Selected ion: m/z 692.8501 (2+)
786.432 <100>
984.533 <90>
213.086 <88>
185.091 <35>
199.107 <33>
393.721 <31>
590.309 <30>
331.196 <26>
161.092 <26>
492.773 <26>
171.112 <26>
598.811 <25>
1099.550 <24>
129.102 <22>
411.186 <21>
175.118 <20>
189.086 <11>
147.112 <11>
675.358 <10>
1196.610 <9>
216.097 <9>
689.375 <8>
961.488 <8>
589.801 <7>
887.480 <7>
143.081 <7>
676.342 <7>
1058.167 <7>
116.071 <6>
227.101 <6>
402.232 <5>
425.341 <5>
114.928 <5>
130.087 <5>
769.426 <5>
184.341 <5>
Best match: TSPDPTPVSTAPSK (confidence 99%)
Modifications: none; Theoretical neutral mass: 1383.6882 Da; Explained intensity: 87%; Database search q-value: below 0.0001; Protein's organism: Mus musculus
Assigned peaks: 129.10 y1-H2O, 130.09 y1-NH3, 147.11 y1, 161.09 a2, 171.11 int(PT-CO), 185.09 int(SP), 189.09 b2, 199.11 int(PT), 213.09 int(PD), 331.20 y3, 393.72 y8²⁺, 402.23 y4, 411.19 int(PDPT), 492.77 y10²⁺, 589.80 y12-H2O²⁺, 590.31 y6, 598.81 y12²⁺, 689.38 y7, 786.43 y8, 887.48 y9, 984.53 y10, 1099.55 y11, 1196.61 y12

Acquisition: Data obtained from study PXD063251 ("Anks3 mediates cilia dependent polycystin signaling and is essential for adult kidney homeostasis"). The sample material stems from Mus musculus. Digested with trypsin. Data were collected on Q Exactive Plus.